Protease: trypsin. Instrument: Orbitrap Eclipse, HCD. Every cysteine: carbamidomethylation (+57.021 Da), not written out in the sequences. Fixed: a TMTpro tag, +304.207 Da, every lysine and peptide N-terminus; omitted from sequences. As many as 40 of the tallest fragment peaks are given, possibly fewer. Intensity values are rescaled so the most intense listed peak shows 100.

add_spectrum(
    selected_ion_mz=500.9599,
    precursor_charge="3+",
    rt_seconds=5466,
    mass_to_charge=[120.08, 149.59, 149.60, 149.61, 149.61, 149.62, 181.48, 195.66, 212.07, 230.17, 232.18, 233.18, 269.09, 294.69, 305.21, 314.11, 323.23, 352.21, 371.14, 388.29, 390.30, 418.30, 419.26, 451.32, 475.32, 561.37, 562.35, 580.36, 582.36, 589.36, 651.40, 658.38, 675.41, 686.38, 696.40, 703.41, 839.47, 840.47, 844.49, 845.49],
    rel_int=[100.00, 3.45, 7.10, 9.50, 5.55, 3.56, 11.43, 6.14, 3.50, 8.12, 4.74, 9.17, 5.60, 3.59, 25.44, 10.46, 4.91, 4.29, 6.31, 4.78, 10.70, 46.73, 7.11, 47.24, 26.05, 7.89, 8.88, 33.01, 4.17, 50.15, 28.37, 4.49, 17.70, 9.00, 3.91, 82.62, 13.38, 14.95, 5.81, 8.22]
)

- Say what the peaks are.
  120.08 [Imm-F]; 305.21 [cleaved tag]; 390.30 [a1]; 418.30 [b1]; 451.32 [y1]; 475.32 [b2]; 561.37 [a3]; 562.35 [y2-H2O]; 580.36 [y2]; 589.36 [b3]; 651.40 [y3]; 675.41 [a4]; 686.38 [b4-NH3]; 703.41 [b4]

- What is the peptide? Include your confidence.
  LGNNFAEK (confident, 99%)

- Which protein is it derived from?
  Neuronal vesicle trafficking-associated protein 1 (NSG1, P42857, Homo sapiens), residues 4 to 11 (shared; other genes: 1).

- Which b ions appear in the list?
  b1, b2, b3 and b4.